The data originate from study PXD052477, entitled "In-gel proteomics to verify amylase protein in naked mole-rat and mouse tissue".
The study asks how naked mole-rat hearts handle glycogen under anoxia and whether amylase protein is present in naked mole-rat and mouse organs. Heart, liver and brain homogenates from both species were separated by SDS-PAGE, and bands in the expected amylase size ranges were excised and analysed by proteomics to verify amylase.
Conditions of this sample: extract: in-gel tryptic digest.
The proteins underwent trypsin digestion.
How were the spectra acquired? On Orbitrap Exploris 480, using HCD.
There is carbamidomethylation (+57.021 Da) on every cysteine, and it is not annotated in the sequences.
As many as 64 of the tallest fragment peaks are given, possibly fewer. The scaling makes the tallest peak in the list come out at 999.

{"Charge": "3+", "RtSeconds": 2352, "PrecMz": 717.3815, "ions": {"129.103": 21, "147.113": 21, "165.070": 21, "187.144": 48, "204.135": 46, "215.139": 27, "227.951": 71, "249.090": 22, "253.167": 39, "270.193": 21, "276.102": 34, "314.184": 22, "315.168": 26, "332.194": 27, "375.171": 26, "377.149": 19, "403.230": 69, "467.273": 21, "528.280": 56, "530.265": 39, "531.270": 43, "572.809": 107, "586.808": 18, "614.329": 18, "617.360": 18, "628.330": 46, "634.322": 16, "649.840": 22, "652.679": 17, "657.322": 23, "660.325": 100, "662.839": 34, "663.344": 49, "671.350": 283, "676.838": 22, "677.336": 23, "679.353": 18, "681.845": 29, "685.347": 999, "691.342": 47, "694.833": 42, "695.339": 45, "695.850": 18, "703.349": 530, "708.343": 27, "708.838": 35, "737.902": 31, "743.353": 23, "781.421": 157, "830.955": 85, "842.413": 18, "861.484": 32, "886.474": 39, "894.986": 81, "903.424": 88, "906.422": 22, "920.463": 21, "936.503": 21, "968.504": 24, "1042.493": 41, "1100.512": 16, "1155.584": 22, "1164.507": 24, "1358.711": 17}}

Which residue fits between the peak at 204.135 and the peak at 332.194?
The distance between the peaks is 128.059, which fits the residue mass of glutamine (Q), 128.059.

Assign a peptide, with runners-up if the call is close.
LTM(ox)QVSSLQREPFTIAQGK
Confidence in the match: near certain

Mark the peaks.
mz,ion
147.113,y1
204.135,y2
332.194,y3
403.230,y4
617.360,y6
861.484,y8
737.902,y13++
781.421,y14++
830.955,y15++
894.986,y16++
968.504,y17++
215.139,b2
129.103,y1-H2O
314.184,y3-H2O
315.168,y3-NH3
886.474,y16-NH3++
936.503,y17-CH4SO++
685.347,b12-NH3++
187.144,a2
249.090,int TM(ox)
276.102,int M(ox)Q
375.171,int M(ox)QV
377.149,int TM(ox)Q

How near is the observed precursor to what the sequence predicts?
Theoretical m/z = 717.3807, thus error = +1.2 ppm.